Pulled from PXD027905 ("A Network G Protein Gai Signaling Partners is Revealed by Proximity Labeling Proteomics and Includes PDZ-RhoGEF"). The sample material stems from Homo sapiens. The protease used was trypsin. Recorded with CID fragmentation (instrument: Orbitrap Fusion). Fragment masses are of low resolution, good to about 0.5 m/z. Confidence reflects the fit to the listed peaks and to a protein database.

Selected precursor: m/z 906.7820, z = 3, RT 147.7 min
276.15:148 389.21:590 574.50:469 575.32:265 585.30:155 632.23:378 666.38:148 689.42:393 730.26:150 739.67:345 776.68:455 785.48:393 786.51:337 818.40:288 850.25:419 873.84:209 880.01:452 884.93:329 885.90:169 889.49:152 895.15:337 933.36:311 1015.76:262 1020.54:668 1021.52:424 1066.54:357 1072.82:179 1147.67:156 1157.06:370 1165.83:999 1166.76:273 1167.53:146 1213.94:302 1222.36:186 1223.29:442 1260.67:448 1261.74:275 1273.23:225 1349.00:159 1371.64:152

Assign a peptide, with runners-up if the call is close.
[+229.1629]-LIESLSQM[+15.9949]LSM[+15.9949]GFSDEGGWLTR
Match probability: 0.99

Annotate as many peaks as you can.
276.15 (y2) | 389.21 (y3) | 574.50 (b8(2+)) | 575.32 (y4) | 585.30 (b3) | 632.23 (y5) | 689.42 (y6) | 730.26 (y13(2+)) | 776.68 (b12(2+)) | 785.48 (b5) | 818.40 (y7) | 850.25 (b13(2+)) | 933.36 (y8) | 1015.76 (b16(2+)) | 1020.54 (y9) | 1021.52 (y9 M+1) | 1072.82 (b18(2+)) | 1147.67 (b8) | 1165.83 (b19(2+)) | 1167.53 (y10) | 1222.36 (b20(2+)) | 1260.67 (b9) | 1261.74 (b9 M+1) | 1371.64 (y12)

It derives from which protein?
Sequestosome-1 (SQSTM1, Q13501), residues 394 to 415.